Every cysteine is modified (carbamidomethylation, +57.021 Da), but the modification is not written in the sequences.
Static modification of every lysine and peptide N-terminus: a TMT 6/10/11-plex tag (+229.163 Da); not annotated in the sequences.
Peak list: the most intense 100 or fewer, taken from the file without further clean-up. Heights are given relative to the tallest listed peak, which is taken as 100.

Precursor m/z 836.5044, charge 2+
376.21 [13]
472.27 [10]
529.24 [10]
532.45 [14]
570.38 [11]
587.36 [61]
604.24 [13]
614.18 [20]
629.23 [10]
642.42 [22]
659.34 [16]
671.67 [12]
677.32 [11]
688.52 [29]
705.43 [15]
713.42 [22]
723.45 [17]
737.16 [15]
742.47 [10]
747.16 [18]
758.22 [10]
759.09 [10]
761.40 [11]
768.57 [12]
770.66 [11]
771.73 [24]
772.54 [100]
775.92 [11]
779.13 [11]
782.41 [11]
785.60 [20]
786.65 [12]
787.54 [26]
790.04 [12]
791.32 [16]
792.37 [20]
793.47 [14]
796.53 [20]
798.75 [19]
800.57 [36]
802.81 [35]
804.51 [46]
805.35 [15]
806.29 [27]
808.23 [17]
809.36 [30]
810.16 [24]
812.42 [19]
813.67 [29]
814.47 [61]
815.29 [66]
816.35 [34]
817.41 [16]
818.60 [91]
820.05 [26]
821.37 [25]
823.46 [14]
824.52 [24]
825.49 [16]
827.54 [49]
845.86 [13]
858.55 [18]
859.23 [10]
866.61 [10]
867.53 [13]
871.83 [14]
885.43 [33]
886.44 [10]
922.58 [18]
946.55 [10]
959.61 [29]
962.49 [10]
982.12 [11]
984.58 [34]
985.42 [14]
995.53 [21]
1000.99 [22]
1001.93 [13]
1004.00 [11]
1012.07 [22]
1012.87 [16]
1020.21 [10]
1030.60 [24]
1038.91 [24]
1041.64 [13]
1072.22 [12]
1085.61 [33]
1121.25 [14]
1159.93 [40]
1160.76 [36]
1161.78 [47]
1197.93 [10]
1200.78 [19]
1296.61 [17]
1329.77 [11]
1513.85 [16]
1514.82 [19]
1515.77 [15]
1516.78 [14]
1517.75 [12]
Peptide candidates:
#1 LEGLATAVTPNK, very high
PTMs: only the fixed ones | Formula: C69[13C]8H132N16[15N]2O22 | Monoisotopic mass: 1670.9973 Da | Mass error: -1.8 ppm | Matched intensity: 26% | Protein: Oxysterol-binding protein-related protein 11 (Osbpl11, Q8CI95) | Organism: Mus musculus | Observed mass: 1670.994 Da | Residues whose order the peaks leave open: P10-N11
Labelled peaks:
mz,ion
376.21,y1
472.27,b2
529.24,b3
570.38,y3-NH3
587.36,y3
642.42,b4
688.52,y4
713.42,b5
787.54,y5
796.53,b6-H2O
814.47,b6
827.54,prec-H2O^2+
858.55,y6
867.53,b7-H2O
885.43,b7
886.44,b7 isotope
959.61,y7
984.58,b8
985.42,b8 isotope
1030.60,y8
1085.61,b9
1200.78,y10
1329.77,y11

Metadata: Organism(s): Mus musculus. Enzyme: trypsin. Acquisition details: instrument Orbitrap Fusion Lumos, fragmentation CID. The fragment scans are low resolution (about ±0.5 m/z).